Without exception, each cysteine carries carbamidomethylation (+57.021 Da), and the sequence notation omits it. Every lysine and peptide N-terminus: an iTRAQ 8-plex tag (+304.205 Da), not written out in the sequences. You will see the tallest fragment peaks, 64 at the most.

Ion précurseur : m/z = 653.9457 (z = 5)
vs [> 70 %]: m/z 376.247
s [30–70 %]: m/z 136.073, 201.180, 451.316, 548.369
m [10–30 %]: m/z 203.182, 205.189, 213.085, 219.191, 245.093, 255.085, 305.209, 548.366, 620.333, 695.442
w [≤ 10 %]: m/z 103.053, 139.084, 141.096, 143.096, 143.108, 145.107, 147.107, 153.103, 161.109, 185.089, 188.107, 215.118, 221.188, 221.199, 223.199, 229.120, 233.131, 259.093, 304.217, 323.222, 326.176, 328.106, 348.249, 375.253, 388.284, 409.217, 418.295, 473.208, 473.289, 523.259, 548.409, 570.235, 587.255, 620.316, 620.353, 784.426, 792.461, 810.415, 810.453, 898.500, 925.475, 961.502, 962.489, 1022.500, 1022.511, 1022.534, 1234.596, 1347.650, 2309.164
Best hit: APM(+15.99)IDNPDFKDDPDLYVFPK
Est. probability: 90%
Also possible: none
Molecular formula: C129[13C]21H229N32[15N]3O43S
Backbone bonds with an ion: 7 of 19
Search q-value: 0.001
Neutral mass: 3264.692 Da
Peak identities:
136.073: imm. Y
185.089: int(PD-CO)
213.085: int(PD)
245.093: int(PM(+15.99))
305.209: tag ion
348.249: a1
376.247: b1
451.316: y1
473.208: int(PM(+15.99)ID)
548.369: y2
620.333: b3
695.442: y3
962.489: b6
1022.500: int(PDFKDD)
2309.164: b15

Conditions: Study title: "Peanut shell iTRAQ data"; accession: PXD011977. The sample was taken from Arachis hypogaea. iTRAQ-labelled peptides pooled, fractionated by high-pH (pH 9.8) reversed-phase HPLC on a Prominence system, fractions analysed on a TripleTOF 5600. Recorded for this sample: run type: fraction series; material: shell; extract: high-pH reversed-phase peptide fraction; itraq channels: mixed treatment conditions. Peptides were generated by digestion with trypsin. Instrument of acquisition: TripleTOF 5600.